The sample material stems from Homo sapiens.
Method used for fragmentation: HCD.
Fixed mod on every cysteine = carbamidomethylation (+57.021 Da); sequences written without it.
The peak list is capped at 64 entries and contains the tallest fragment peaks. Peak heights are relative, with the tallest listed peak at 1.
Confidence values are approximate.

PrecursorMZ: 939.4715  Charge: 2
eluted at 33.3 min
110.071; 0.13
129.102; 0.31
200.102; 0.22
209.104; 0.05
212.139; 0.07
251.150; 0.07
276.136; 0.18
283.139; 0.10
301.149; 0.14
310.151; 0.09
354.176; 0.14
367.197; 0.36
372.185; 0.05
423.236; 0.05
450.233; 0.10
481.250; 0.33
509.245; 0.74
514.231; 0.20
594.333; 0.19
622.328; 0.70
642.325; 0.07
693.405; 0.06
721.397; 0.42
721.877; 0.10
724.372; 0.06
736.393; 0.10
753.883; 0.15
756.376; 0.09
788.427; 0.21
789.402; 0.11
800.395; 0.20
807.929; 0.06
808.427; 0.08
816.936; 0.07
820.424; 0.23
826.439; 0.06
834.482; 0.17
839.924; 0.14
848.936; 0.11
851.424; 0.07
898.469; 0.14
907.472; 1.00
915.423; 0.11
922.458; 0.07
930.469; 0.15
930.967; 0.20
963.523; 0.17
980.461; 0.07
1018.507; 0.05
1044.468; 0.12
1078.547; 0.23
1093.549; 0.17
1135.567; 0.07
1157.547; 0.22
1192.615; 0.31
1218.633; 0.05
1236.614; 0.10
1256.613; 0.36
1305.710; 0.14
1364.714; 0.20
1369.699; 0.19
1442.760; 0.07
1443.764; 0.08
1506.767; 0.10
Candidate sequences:
* AQTAHIVLEDGTKM(+15.99)KGY	99%
PTMs: oxidation on M14
Molecular formula: C81H132N22O27S
Calculated monoisotopic mass: 1876.9353 Da
Mass error: -3.6 ppm
From protein: Carbamoyl-phosphate synthase [ammonia], mitochondrial (CPS1, P31327)
Observed mass: 1876.928 Da
Order not fixed by the main ion series: A1-Q2
Ion assignments: 110.071 [imm H]; 200.102 [b2]; 209.104 [internal AH]; 251.150 [internal HI]; 276.136 [internal KM(+15.99)]; 283.139 [b3-H2O]; 301.149 [b3]; 310.151 [internal TAH]; 354.176 [b4-H2O]; 367.197 [y3]; 372.185 [b4]; 423.236 [internal TAHI]; 450.233 [y4-CH4SO]; 481.250 [a5]; 509.245 [b5]; 514.231 [y4]; 594.333 [a6]; 622.328 [b6]; 642.325 [y5]; 693.405 [a7]; 721.397 [b7]; 736.393 [y7-CH4SO]; 753.883 [y13++]; 756.376 [b14++]; 789.402 [y14++]; 800.395 [y7]; 807.929 [y15-CH4SO++]; 808.427 [y15-CH4SO++ isotope]; 820.424 [b15++]; 834.482 [b8]; 839.924 [y15++]; 848.936 [b16++]; 851.424 [y8-CH4SO]; 907.472 [prec-CH4SO++]; 915.423 [y8]; 930.469 [prec-H2O++]; 930.967 [prec-NH3++]; 963.523 [b9]; 980.461 [y9-CH4SO]; 1044.468 [y9]; 1078.547 [b10]; 1093.549 [y10-CH4SO]; 1135.567 [b11]; 1157.547 [y10]; 1192.615 [y11-CH4SO]; 1236.614 [b12]; 1256.613 [y11]; 1364.714 [b13]; 1369.699 [y12]; 1442.760 [y13-CH4SO]; 1443.764 [y13-CH4SO isotope]; 1506.767 [y13]